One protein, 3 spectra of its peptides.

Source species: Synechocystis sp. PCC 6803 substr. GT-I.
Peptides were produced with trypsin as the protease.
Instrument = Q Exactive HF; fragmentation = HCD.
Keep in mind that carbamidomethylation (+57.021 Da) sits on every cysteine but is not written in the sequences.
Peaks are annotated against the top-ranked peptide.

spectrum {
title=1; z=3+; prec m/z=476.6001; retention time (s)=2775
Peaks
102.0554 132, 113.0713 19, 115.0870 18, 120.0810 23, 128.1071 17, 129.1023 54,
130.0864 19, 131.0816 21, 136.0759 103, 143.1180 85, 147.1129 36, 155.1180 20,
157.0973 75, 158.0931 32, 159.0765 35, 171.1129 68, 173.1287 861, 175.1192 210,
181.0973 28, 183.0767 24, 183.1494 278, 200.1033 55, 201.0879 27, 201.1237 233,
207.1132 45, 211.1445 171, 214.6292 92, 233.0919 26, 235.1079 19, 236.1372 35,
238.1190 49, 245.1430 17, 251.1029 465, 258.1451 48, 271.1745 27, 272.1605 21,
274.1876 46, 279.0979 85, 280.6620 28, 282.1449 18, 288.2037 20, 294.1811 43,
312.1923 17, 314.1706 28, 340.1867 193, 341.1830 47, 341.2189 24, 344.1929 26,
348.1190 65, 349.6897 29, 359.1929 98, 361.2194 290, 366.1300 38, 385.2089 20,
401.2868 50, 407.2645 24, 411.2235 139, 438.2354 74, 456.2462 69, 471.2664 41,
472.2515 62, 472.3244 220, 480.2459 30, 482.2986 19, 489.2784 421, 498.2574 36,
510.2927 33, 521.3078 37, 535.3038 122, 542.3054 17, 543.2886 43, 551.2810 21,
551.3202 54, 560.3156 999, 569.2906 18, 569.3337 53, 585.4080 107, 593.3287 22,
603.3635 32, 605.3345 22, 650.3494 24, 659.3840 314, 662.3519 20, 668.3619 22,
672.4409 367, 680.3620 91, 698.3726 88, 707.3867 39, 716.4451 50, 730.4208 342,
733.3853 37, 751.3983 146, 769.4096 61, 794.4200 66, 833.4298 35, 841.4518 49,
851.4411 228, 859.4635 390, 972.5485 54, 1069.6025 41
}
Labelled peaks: {"102.0554": "imm E", "131.0816": "int(GT-CO)", "143.1180": "int(LG-CO)", "158.0931": "y1-NH3", "159.0765": "int(GT)", "171.1129": "int(LG)", "173.1287": "a2", "175.1192": "y1", "183.0767": "int(EA-H2O)", "183.1494": "int(PI-CO)", "200.1033": "int(AQ)", "201.0879": "int(EA)", "201.1237": "b2", "211.1445": "int(PI)", "236.1372": "y4-H2O++", "245.1430": "y4++", "258.1451": "b3", "272.1605": "int(LGT)", "274.1876": "y2", "280.6620": "y5++", "294.1811": "int(TPI-H2O)", "312.1923": "int(TPI)", "314.1706": "int(IEA)", "340.1867": "int(PIE)", "341.1830": "b4-H2O", "344.1929": "y3-NH3", "359.1929": "b4", "361.2194": "y3", "411.2235": "int(PIEA)", "438.2354": "b5-H2O", "456.2462": "b5", "471.2664": "y4-H2O", "472.2515": "y4-NH3", "489.2784": "y4", "510.2927": "int(PIEAV)", "535.3038": "y10++", "542.3054": "y5-H2O", "543.2886": "y5-NH3", "551.3202": "b6-H2O", "560.3156": "y5", "569.3337": "b6", "605.3345": "y12-H2O++", "659.3840": "y6", "680.3620": "b7-H2O", "698.3726": "b7", "730.4208": "y7", "751.3983": "b8-H2O", "769.4096": "b8", "841.4518": "y8-H2O", "859.4635": "y8", "972.5485": "y9", "1069.6025": "y10"}
Best candidate: SLGTPIEAVAQSVR
Certainty: 99%

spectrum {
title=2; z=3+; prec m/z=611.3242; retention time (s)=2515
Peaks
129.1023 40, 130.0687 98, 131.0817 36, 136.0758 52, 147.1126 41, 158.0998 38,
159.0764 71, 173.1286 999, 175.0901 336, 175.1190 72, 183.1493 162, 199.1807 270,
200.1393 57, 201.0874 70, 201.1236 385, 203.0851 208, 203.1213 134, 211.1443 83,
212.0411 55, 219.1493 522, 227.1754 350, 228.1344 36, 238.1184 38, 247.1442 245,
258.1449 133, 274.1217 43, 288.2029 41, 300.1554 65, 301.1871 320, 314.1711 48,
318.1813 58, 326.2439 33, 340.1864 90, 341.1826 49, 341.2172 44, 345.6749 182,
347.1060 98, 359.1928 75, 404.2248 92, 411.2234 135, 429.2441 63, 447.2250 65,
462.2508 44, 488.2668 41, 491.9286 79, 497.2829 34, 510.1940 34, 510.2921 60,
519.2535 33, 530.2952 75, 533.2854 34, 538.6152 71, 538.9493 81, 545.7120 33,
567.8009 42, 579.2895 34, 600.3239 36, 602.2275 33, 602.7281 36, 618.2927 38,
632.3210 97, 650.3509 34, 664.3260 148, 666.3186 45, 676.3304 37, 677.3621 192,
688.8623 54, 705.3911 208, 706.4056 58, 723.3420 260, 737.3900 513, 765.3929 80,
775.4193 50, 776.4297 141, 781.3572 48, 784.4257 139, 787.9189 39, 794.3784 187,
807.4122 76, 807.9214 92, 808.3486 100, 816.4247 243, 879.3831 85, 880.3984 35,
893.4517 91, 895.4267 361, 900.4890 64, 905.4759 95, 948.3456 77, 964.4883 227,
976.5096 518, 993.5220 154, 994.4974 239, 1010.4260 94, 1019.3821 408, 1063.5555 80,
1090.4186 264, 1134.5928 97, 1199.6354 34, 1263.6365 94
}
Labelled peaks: {"129.1023": "y1-H2O", "147.1126": "y1", "173.1286": "a2", "201.1236": "b2", "258.1449": "b3", "300.1554": "int(EAV)", "314.1711": "int(IEA)", "340.1864": "int(PIE)", "341.1826": "b4-H2O", "359.1928": "b4", "411.2234": "int(PIEA)", "447.2250": "y7++", "510.2921": "int(PIEAV)", "567.8009": "y10++", "579.2895": "y4", "600.3239": "y11-CH4SO++", "632.3210": "y11++", "688.8623": "y12++", "705.3911": "b14++", "737.3900": "y13++", "765.3929": "y6", "784.4257": "y15-CH4SO++", "787.9189": "y14++", "807.4122": "y15-H2O++", "816.4247": "y15++", "893.4517": "y7", "900.4890": "y8-CH4SO", "964.4883": "y8", "1063.5555": "y9", "1134.5928": "y10", "1199.6354": "y11-CH4SO", "1263.6365": "y11"}
Best candidate: SLGTPIEAVAQSVREM[Oxidation]K
Certainty: 99%

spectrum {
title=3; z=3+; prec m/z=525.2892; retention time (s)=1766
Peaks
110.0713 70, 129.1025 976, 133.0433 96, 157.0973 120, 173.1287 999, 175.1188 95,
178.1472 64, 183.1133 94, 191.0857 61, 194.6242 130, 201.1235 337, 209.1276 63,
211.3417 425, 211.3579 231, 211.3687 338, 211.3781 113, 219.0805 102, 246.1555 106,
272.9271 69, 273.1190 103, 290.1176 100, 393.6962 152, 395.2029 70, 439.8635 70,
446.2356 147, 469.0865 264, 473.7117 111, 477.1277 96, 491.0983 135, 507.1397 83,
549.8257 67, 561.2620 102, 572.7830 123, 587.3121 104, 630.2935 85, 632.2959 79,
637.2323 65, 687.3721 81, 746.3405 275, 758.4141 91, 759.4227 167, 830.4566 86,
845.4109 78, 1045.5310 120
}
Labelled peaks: {"173.1287": "a2", "175.1188": "y1", "183.1133": "b2-H2O", "201.1235": "b2", "246.1555": "y2", "446.2356": "y4", "561.2620": "y5", "587.3121": "y11++", "632.2959": "y6", "687.3721": "y13++", "746.3405": "y7", "845.4109": "y8", "1045.5310": "y10"}
Best candidate: SIVTKSIVNADAEAR
Certainty: 99%

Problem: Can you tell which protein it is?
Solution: Allophycocyanin alpha chain (apcA, Q01951).

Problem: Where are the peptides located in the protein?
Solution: SIVTKSIVNADAEAR (2-16), SLGTPIEAVAQSVR (118-131), SLGTPIEAVAQSVREMK (118-134).

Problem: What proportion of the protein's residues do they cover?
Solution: Covered residues: 32/161 (20%).